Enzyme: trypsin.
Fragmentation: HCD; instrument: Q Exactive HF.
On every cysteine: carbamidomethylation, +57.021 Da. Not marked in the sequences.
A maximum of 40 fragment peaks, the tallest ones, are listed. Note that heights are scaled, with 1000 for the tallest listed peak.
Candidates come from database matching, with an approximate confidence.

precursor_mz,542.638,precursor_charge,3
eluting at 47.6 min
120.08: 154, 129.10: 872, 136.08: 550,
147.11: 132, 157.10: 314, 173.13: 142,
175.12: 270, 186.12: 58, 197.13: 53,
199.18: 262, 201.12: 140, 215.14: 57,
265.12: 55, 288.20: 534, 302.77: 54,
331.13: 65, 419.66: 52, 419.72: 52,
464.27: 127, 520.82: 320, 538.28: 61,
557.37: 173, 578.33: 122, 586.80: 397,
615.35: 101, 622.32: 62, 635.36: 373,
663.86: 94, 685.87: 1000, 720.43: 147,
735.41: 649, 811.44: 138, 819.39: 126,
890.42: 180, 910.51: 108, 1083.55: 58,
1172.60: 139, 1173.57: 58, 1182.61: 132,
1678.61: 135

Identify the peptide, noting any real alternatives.
1. GVVTNDIVGRPTEIR (0.99)

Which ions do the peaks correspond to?
  685.87 y12 2+
  129.10 a2
  735.41 y13 2+
  288.20 y2
  635.36 y11 2+
  520.82 y9 2+
  157.10 b2
  175.12 y1
  173.13 int. VT-CO
  201.12 int. VT
  811.44 y7-NH3
  464.27 y8 2+
  578.33 y10 2+
  910.51 y8-NH3
  615.35 y5
  331.13 int. TND

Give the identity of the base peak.
Peak at m/z 685.87, assigned y12 2+: the last 12 residues (TNDIVGRPTEIR), charge 2+.

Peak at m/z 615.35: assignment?
The peak at m/z 615.35 is the ion y5, which here means the last 5 residues (PTEIR), charge 1+.

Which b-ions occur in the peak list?
b2.

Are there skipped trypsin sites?
Missed sites: 0.